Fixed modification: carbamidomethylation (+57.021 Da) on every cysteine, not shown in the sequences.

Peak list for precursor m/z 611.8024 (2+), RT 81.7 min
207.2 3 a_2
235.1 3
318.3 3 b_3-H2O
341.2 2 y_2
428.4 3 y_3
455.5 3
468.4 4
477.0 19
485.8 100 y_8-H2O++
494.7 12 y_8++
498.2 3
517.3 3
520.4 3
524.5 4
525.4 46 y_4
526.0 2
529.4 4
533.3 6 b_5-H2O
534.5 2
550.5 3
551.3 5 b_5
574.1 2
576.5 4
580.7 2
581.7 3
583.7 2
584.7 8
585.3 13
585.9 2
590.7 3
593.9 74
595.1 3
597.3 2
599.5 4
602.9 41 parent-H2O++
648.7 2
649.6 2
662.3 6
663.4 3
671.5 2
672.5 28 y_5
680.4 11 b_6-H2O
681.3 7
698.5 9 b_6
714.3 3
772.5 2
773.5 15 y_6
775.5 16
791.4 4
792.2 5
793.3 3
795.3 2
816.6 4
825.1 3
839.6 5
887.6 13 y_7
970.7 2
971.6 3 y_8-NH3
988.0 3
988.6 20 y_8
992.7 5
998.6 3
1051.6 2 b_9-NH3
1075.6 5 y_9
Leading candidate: FSTNTFPSWK(+8) 99%
PTMs: a heavy SILAC label on K10; Mass error: -0.6 ppm; Backbone bonds with an ion: 8 of 9; Taxon: Staphylococcus aureus; Stretches of unproven order: W9-K10

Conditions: Sampled organism(s): Staphylococcus aureus subsp. aureus str. Newman. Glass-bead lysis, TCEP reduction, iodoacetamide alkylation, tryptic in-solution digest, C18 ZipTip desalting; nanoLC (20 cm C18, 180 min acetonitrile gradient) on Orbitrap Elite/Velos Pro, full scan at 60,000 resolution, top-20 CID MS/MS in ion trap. The proteins were cleaved with trypsin. For these spectra the fragmentation method was CID. Expect fragment mass errors of up to 0.5 m/z.